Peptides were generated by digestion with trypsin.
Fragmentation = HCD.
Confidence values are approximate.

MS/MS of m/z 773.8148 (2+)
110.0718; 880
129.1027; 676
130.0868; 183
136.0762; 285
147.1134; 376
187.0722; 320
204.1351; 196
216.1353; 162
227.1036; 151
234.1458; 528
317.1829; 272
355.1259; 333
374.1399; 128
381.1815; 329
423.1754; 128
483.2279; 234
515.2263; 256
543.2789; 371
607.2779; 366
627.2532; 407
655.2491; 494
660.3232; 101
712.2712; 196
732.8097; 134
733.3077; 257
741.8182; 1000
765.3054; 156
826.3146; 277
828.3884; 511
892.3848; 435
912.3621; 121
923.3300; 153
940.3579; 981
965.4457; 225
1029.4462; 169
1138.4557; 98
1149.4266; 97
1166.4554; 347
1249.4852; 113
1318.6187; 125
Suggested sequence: [-17.0265]-QGGEYHGNNPEM[+15.9949]SK
P(correct): 99%
Modifications: cyclisation to pyroglutamate on the N-terminus and oxidation on M12 | Formula: C63H91N19O25S | Precursor error: -0.2 ppm | Bond coverage: 9 of 13 | Observed mass: 1545.615 Da | Order not shown by the fragments: Q1-E4, P10-E11
Fragment assignments: y1 at 147.1134 | y2 at 234.1458 | y3 at 381.1815 | y5 at 607.2779 | y8 at 892.3848 | y9 at 1029.4462 | y9++ at 515.2263 | b4 at 355.1259 | b6 at 655.2491 | b7 at 712.2712 | b8 at 826.3146 | b9 at 940.3579 | b11 at 1166.4554 | y1-H2O at 129.1027 | y1-NH3 at 130.0868 | y2-H2O at 216.1353 | y3-CH4SO at 317.1829 | y5-CH4SO at 543.2789 | y8-CH4SO at 828.3884 | y9-CH4SO at 965.4457 | y9-CH4SO++ at 483.2279 | b9-NH3 at 923.3300 | b11-NH3 at 1149.4266 | b12-CH4SO at 1249.4852 | a6 at 627.2532 | a9 at 912.3621 | a11 at 1138.4557 | precursor-CH4SO++ at 741.8182 | precursor-NH3++ at 765.3054 | GE internal at 187.0722 | PE internal at 227.1036 | PEM[+15.9949] internal at 374.1399 | HGNN internal at 423.1754 | Imm-H at 110.0718 | Imm-Y at 136.0762